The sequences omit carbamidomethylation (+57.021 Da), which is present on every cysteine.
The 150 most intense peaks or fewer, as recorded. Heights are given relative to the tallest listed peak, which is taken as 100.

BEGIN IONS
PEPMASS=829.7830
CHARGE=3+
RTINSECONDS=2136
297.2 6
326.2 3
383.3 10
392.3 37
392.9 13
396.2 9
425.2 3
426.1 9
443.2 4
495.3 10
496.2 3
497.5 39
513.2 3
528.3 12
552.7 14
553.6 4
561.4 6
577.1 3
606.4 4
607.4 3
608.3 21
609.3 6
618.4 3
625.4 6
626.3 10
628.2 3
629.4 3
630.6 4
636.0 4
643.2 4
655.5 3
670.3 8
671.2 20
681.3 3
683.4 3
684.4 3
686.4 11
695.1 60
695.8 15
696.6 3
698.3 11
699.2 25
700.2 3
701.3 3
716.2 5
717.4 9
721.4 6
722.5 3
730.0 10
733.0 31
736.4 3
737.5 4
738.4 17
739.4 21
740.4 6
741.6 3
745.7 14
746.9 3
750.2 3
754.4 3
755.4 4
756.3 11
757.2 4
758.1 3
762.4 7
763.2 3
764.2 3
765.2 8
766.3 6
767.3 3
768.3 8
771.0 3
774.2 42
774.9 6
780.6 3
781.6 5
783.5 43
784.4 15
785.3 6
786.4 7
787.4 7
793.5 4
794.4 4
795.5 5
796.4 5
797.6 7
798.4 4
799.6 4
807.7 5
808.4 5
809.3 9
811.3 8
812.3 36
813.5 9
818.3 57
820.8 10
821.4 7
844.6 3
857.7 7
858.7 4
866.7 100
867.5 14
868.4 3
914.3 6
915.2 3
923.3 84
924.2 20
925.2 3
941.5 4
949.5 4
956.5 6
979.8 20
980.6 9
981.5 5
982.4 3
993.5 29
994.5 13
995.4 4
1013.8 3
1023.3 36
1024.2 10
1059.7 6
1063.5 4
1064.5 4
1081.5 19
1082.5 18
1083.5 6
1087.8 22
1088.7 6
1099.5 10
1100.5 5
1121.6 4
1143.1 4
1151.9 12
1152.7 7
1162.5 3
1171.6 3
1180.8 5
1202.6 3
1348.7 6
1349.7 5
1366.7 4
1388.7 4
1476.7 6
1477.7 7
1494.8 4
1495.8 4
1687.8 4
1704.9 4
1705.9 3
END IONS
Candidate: QGQESILGQGTPGLQPLPGTPRQK [very high]
Mods: none
Chemical formula: C107H179N33O35
Error: +1.2 ppm
Intensity explained: 49%
Peptide ends: one end was not made by the enzyme
Residues the ladder does not order: Q1-G2, G8-Q9, P12-L14, P16-L17, P21-K24
Interpreted peaks: 528.3 y4+ | 629.4 y5+ | 686.4 y6+ | 783.5 y7+ | 392.3 y7++ | 993.5 y9+ | 1121.6 y10+ | 1388.7 y13+ | 695.1 y13++ | 745.7 y14++ | 774.2 y15++ | 866.7 y17++ | 923.3 y18++ | 979.8 y19++ | 1023.3 y20++ | 1087.8 y21++ | 1151.9 y22++ | 768.3 y22+++ | 443.2 b4+ | 643.2 b6+ | 756.3 b7+ | 941.5 b9+ | 1099.5 b11+ | 1366.7 b14+ | 1494.8 b15+ | 1704.9 b17+ | 426.1 b4-NH3+ | 626.3 b6-NH3+ | 738.4 b7-H2O+ | 1081.5 b11-H2O+ | 497.5 y14+++ or y9++ | 739.4 b7-NH3+ or b15-H2O++ | 757.2 b7+ M+1 | 784.4 y7+ M+1 | 994.5 y9+ M+1 | 1100.5 b11+ M+1 | 1495.8 b15+ M+1 | 1705.9 b17+ M+1

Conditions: Conditions of this sample: run type: standard; material: synthetic tryptic peptide pool. Fragmentation by CID; spectra measured on Orbitrap Fusion ETD. Expect fragment mass errors of up to 0.5 m/z. These are synthetic peptides, not a digest.